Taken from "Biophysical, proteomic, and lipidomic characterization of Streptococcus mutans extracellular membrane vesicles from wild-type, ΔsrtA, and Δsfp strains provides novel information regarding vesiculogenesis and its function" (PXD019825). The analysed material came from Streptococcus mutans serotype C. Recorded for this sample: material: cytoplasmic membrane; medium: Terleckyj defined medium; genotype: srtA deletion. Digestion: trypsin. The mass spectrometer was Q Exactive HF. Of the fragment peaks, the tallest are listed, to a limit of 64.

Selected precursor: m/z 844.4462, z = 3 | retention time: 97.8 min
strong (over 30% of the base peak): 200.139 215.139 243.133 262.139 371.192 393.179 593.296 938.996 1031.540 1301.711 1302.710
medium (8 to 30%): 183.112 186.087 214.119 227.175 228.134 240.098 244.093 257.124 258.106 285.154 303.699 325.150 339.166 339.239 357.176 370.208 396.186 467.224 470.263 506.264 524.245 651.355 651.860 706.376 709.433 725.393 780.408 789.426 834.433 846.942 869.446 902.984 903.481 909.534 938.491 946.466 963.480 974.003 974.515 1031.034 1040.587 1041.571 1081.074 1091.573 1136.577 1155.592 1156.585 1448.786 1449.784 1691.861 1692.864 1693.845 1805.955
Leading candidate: IEQVNAALDQFPLKEQISLMDK as its M+1 isotope (0.80); IEQVNAALDQ(deam)FPLKEQISLMDK (0.05)
Protein: ABC transporter substrate-binding protein/permease (IGS65_006610, A0AAX1K1S9) | Residues: 238-259
Ions assigned (top candidate): 262.14 y2 | 393.18 y3 | 506.26 y4 | 593.30 y5 | 706.38 y6 | 834.43 y7 | 963.48 y8 | 1091.57 y9 | 1301.71 y11 | 651.36 y11^2+ | 1448.79 y12 | 1691.86 y14 | 902.98 y15^2+ | 938.49 y16^2+ | 1031.03 y18^2+ | 243.13 b2 | 371.19 b3 | 470.26 b4 | 780.41 y13-NH3^2+ | 215.14 a2 | 186.09 int(NA) | 200.14 int(QV-CO) | 214.12 int(VN) | 228.13 int(QV) | 240.10 int(EQ-H2O) | 244.09 int(DQ) | 257.12 int(NAA) | 258.11 int(EQ) | 285.15 int(VNA) | 339.17 int(EQV-H2O) | 339.24 int(PLK) | 357.18 int(EQV) | 370.21 int(NAAL) | 651.86 y11^2+ M+1 | 903.48 y15^2+ M+1 | 939.00 y16^2+ M+1 | 1031.54 y18^2+ M+1 | 1302.71 y11 M+1 | 1449.78 y12 M+1 | 1692.86 y14 M+1